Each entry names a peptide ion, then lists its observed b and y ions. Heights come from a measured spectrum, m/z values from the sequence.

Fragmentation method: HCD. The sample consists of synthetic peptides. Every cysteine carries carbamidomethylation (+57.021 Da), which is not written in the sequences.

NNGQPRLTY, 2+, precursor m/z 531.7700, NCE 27
BEGIN PEAKS
182.081 → 453 [y1]
229.093 → 216 [b2]
283.129 → 106 [y2]
286.115 → 117 [b3]
390.709 → 15 [b7++]
414.173 → 86 [b4]
441.233 → 26 [b8++]
552.314 → 38 [y4]
649.367 → 1000 [y5]
667.327 → 20 [b6]
777.425 → 141 [y6]
780.411 → 50 [b7]
834.447 → 480 [y7]
881.459 → 102 [b8]
948.490 → 65 [y8]
END PEAKS

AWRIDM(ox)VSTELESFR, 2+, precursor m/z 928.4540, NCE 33
BEGIN PEAKS
175.119 → 678 [y1]
258.124 → 247 [b2]
409.219 → 398 [y3]
414.225 → 304 [b3]
642.336 → 1000 [b5]
651.346 → 375 [y5]
780.389 → 165 [y6]
881.436 → 265 [y7]
968.468 → 226 [y8]
1067.537 → 175 [y9]
1214.572 → 208 [y10]
END PEAKS

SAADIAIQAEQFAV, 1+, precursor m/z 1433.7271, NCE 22
BEGIN PEAKS
458.225 → 45 [b5]
464.250 → 22 [y4]
529.262 → 160 [b6]
642.346 → 247 [b7]
664.330 → 31 [y6]
770.404 → 257 [b8]
792.389 → 346 [y7]
841.441 → 394 [b9]
905.473 → 116 [y8]
970.484 → 419 [b10]
976.510 → 53 [y9]
1098.543 → 540 [b11]
1245.611 → 1000 [b12]
1316.648 → 579 [b13]
END PEAKS

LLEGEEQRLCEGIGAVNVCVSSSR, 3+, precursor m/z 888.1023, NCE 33
BEGIN PEAKS
175.119 → 137 [y1]
227.175 → 633 [b2]
262.151 → 69 [y2]
348.161 → 28 [y6++]
349.183 → 113 [y3]
356.218 → 92 [b3]
397.695 → 18 [y7++]
413.239 → 44 [b4]
436.215 → 346 [y4]
478.246 → 18 [b8++]
534.788 → 14 [b9++]
535.283 → 215 [y5]
542.282 → 25 [b5]
614.803 → 21 [b10++]
671.325 → 40 [b6]
679.324 → 40 [b11++]
695.314 → 856 [y6]
707.835 → 179 [b12++]
764.377 → 28 [b13++]
792.888 → 79 [b14++]
794.383 → 384 [y7]
828.406 → 40 [b15++]
908.425 → 1000 [y8]
932.462 → 72 [y17++]
955.484 → 108 [b8]
996.491 → 139 [y18++]
1007.494 → 400 [y9]
1061.012 → 154 [y19++]
1068.568 → 103 [b9]
1078.531 → 197 [y10]
1125.534 → 60 [y20++]
1135.552 → 788 [y11]
1154.044 → 415 [y21++]
1201.078 → 22 [b22++]
1218.566 → 577 [y22++]
1228.599 → 56 [b10]
1248.636 → 41 [y12]
1275.108 → 95 [y23++]
1305.658 → 123 [y13]
1357.642 → 64 [b11]
1414.663 → 195 [b12]
1434.701 → 46 [y14]
1527.747 → 69 [b13]
1584.769 → 40 [b14]
1594.731 → 27 [y15]
1655.806 → 37 [b15]
1754.874 → 28 [b16]
END PEAKS

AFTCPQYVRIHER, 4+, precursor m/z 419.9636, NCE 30
BEGIN PEAKS
175.119 → 215 [y1]
219.113 → 66 [b2]
304.162 → 17 [y2]
355.706 → 14 [y5++]
399.888 → 95 [y9+++]
405.241 → 87 [y6++]
441.220 → 45 [y3]
453.231 → 60 [y10+++]
486.772 → 215 [y7++]
550.802 → 128 [y8++]
554.305 → 56 [y4]
599.328 → 1000 [y9++]
679.343 → 143 [y10++]
729.867 → 52 [y11++]
END PEAKS

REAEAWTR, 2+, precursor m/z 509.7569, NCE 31
BEGIN PEAKS
175.119 → 1000 [y1]
486.231 → 297 [b4]
533.283 → 193 [y4]
557.268 → 167 [b5]
662.326 → 89 [y5]
733.363 → 253 [y6]
743.347 → 276 [b6]
844.395 → 237 [b7]
862.405 → 276 [y7]
END PEAKS

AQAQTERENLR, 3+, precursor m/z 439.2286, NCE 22
BEGIN PEAKS
175.119 → 4 [y1]
200.103 → 135 [b2]
271.140 → 17 [b3]
344.198 → 9 [y5++]
399.199 → 2 [b4]
402.246 → 1 [y3]
408.720 → 12 [y6++]
459.244 → 44 [y7++]
523.273 → 94 [y8++]
558.791 → 1000 [y9++]
571.283 → 2 [b10++]
622.821 → 53 [y10++]
785.390 → 1 [b7]
END PEAKS

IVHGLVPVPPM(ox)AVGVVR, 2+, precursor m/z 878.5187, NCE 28
BEGIN PEAKS
175.119 → 34 [y1]
350.219 → 145 [b3]
407.240 → 308 [b4]
520.324 → 404 [b5]
619.393 → 752 [b6]
716.445 → 14 [b7]
772.443 → 169 [y15++]
815.514 → 87 [b8]
941.524 → 171 [y9]
1040.592 → 12 [y10]
1137.645 → 1000 [y11]
1236.713 → 124 [y12]
1349.797 → 44 [y13]
1406.819 → 63 [y14]
END PEAKS

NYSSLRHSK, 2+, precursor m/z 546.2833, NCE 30
BEGIN PEAKS
147.113 → 141 [y1]
234.145 → 138 [y2]
278.114 → 299 [b2]
365.146 → 23 [b3]
371.204 → 57 [y3]
407.730 → 142 [y7++]
429.714 → 18 [b7++]
473.230 → 85 [b8++]
489.262 → 355 [y8++]
527.305 → 58 [y4]
640.389 → 67 [y5]
721.363 → 92 [b6]
727.421 → 248 [y6]
814.453 → 1000 [y7]
858.422 → 109 [b7]
945.454 → 82 [b8]
977.516 → 181 [y8]
END PEAKS

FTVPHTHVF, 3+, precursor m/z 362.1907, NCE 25
BEGIN PEAKS
166.086 → 221 [y1]
249.123 → 73 [b2]
265.155 → 70 [y2]
320.664 → 73 [y5++]
369.190 → 1000 [y6++]
402.214 → 55 [y3]
410.709 → 80 [b7++]
418.724 → 103 [y7++]
460.243 → 22 [b8++]
469.248 → 96 [y8++]
503.261 → 92 [y4]
640.320 → 80 [y5]
737.373 → 505 [y6]
820.410 → 41 [b7]
END PEAKS

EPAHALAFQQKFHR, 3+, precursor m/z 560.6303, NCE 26
BEGIN PEAKS
175.119 → 388 [y1]
294.174 → 87 [y4++]
298.140 → 23 [b3]
312.178 → 127 [y2]
358.204 → 28 [y5++]
435.199 → 39 [b4]
459.246 → 528 [y3]
495.767 → 151 [y7++]
531.286 → 208 [y8++]
587.341 → 378 [y4]
587.828 → 408 [y9++]
623.346 → 1000 [y10++]
690.357 → 45 [b7]
691.876 → 530 [y11++]
715.400 → 374 [y5]
727.394 → 519 [y12++]
753.386 → 41 [b13++]
837.425 → 40 [b8]
843.458 → 110 [y6]
END PEAKS

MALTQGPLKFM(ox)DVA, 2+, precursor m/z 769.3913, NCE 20
BEGIN PEAKS
189.123 → 50 [y2]
203.085 → 174 [b2]
304.150 → 40 [y3]
316.169 → 203 [b3]
417.217 → 199 [b4]
451.186 → 50 [y4]
544.302 → 14 [b10++]
545.275 → 245 [b5]
561.287 → 32 [y10++]
598.254 → 139 [y5]
602.297 → 143 [b6]
611.810 → 85 [y11++]
617.820 → 135 [b11++]
668.352 → 220 [y12++]
675.333 → 1000 [b12++]
703.871 → 21 [y13++]
724.867 → 941 [b13++]
726.349 → 139 [y6]
812.433 → 148 [b8]
936.486 → 237 [y8]
940.528 → 147 [b9]
993.507 → 490 [y9]
1087.597 → 85 [b10]
1121.566 → 107 [y10]
1222.614 → 154 [y11]
1234.632 → 93 [b11]
1335.698 → 27 [y12]
1349.659 → 82 [b12]
END PEAKS